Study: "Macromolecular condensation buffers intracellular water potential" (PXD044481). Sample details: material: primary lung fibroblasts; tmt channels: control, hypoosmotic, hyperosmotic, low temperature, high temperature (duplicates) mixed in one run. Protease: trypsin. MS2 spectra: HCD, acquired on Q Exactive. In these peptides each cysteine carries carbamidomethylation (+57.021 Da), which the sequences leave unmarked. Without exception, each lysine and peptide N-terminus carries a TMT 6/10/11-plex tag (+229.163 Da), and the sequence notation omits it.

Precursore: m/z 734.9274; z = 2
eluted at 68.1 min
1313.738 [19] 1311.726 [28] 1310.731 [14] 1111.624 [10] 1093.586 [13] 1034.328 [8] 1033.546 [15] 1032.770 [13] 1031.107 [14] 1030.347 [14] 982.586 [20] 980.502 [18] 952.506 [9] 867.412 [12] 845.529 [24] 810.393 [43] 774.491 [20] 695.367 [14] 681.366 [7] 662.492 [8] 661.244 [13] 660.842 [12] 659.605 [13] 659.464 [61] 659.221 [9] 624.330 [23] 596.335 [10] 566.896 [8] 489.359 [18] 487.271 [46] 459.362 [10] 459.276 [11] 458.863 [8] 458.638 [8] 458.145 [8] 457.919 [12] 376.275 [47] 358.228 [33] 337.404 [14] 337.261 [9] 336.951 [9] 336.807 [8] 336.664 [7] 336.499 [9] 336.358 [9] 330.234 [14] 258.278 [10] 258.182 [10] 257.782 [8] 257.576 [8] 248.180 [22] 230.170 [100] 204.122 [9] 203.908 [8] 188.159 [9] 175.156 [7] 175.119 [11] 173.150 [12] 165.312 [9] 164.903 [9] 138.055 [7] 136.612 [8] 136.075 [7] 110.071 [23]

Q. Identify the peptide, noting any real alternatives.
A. QEHADGLLK (99%)

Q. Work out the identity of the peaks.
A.
m/z 110.071: imm. H
m/z 230.170: intact tag
m/z 330.234: y4++
m/z 358.228: b1+
m/z 376.275: y1+
m/z 459.276: a2+
m/z 487.271: b2+
m/z 489.359: y2+
m/z 596.335: a3+
m/z 624.330: b3+
m/z 659.464: y4+
m/z 695.367: b4+
m/z 774.491: y5+
m/z 810.393: b5+
m/z 845.529: y6+
m/z 867.412: b6+
m/z 952.506: a7+
m/z 980.502: b7+
m/z 982.586: y7+
m/z 1093.586: b8+
m/z 1111.624: y8+

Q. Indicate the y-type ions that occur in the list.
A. y1, y2, y4, y5, y6, y7 and y8.

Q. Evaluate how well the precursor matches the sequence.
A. Calculated m/z: 734.9298; error: -3.3 ppm.

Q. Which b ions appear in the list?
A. b1, b2, b3, b4, b5, b6, b7 and b8.

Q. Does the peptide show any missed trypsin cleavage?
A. Missed cleavages: none.